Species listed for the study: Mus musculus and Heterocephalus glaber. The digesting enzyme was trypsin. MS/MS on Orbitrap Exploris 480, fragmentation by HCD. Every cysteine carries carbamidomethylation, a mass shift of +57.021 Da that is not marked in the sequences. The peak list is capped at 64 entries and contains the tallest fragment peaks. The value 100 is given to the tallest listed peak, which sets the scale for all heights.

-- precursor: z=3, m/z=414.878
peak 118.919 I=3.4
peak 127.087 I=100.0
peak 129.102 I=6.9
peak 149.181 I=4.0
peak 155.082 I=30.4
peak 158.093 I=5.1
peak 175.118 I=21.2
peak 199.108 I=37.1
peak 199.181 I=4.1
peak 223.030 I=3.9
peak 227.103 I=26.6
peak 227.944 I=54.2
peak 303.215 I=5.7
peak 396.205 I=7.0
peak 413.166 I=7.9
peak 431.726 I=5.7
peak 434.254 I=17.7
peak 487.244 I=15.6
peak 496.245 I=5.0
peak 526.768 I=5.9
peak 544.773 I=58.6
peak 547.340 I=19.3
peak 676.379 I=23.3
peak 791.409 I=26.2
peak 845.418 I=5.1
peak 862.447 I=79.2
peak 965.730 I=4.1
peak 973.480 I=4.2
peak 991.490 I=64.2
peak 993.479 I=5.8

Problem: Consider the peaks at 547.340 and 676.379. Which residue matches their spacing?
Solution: The two peaks differ by 129.039; this matches glutamate (E), residue mass 129.043.

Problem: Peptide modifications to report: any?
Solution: No.

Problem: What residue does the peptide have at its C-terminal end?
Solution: Arginine, R.

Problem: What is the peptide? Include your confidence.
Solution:
1. GPPEADELMKR (99%)

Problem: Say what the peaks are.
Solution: [(127.087, "a2"), (155.082, "b2"), (158.093, "y1-NH3"), (175.118, "y1"), (199.108, "int(PE-CO)"), (227.103, "int(PE)"), (303.215, "y2"), (396.205, "y6++"), (413.166, "int(PEAD)"), (431.726, "y7++"), (434.254, "y3"), (487.244, "y8-H2O++"), (496.245, "y8++"), (544.773, "y9++"), (547.340, "y4"), (676.379, "y5"), (791.409, "y6"), (845.418, "y7-NH3"), (862.447, "y7"), (973.480, "y8-H2O"), (991.490, "y8")]

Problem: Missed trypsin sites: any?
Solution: After K10; 1 in total.

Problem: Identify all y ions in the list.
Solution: y1, y2, y3, y4, y5, y6, y7, y8 and y9.

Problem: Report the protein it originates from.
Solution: Glucose-6-phosphate 1-dehydrogenase (G6pd, A0AAX6SHE7, Heterocephalus glaber), residues 519 to 529 (other genes whose proteins hold it: 1).

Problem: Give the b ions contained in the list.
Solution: b2.